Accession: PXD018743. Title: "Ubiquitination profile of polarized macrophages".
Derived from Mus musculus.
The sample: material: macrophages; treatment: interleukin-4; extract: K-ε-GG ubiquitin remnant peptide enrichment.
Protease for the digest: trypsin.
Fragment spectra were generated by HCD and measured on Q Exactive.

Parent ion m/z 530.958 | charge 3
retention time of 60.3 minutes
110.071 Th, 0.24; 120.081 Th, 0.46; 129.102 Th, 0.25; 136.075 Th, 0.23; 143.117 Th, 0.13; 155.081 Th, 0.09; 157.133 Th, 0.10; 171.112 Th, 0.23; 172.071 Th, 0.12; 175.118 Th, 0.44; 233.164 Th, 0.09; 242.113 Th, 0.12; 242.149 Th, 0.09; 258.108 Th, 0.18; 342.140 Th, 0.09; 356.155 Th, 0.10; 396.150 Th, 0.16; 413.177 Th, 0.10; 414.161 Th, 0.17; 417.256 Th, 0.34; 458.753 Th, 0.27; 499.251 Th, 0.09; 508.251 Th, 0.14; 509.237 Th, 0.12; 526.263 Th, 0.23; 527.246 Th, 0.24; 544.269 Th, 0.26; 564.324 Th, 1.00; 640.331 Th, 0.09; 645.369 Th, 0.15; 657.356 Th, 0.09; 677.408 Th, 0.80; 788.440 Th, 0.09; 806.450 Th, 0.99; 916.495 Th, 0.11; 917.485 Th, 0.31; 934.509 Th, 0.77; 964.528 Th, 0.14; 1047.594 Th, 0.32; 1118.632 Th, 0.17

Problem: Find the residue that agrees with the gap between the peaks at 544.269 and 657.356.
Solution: Subtraction gives 113.087, which matches the residue mass of leucine or isoleucine (L/I) (113.084).

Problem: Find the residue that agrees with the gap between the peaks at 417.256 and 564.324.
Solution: Subtraction gives 147.068, which matches the residue mass of phenylalanine (F) (147.068).

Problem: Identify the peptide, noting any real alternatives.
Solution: IGNSTAIQELFK(+114.04)R (confidence 99%)

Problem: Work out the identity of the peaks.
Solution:
mz,ion
120.081,imm(F)
143.117,a(2)
171.112,b(2)
172.071,int GN
175.118,y(1)
242.149,int IQ
258.108,int QE
417.256,y(2)
458.753,y(6)-H2O++
526.263,b(6)-H2O
527.246,b(6)-NH3
544.269,b(6)
564.324,y(3)
640.331,b(7)-NH3
657.356,b(7)
677.408,y(4)
788.440,y(5)-H2O
806.450,y(5)
916.495,y(6)-H2O
917.485,y(6)-NH3
934.509,y(6)
1047.594,y(7)
1118.632,y(8)